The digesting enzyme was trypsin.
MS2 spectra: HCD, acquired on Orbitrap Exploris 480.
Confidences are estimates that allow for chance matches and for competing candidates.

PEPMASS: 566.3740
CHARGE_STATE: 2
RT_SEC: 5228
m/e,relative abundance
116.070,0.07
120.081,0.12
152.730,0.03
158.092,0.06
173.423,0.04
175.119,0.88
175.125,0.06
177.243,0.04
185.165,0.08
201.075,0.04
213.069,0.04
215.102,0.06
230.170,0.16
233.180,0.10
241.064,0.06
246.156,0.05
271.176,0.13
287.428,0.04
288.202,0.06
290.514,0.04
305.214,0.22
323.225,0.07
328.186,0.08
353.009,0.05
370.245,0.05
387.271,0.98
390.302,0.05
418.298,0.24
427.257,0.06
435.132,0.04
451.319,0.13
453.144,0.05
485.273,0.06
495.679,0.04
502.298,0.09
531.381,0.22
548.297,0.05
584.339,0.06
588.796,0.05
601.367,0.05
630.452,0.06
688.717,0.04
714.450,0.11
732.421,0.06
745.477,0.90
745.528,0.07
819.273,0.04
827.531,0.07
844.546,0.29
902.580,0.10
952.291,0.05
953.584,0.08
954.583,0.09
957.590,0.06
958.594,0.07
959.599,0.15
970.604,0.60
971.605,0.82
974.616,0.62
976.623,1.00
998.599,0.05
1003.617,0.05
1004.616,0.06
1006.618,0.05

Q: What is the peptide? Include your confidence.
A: [TMTpro]-LIVDVIR, 0.98

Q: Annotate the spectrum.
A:
y1-NH3 158.092
y1 175.119
internal VD 215.102
y2-NH3 271.176
y2 288.202
intact tag 305.214
internal IVD 328.186
y3-NH3 370.245
y3 387.271
a1 390.302
b1 418.298
internal IVDV 427.257
y4-NH3 485.273
y4 502.298
b2 531.381
y5-NH3 584.339
y5 601.367
b3 630.452
y6 714.450
b4 745.477
b5 844.546

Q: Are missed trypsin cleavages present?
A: No site was missed.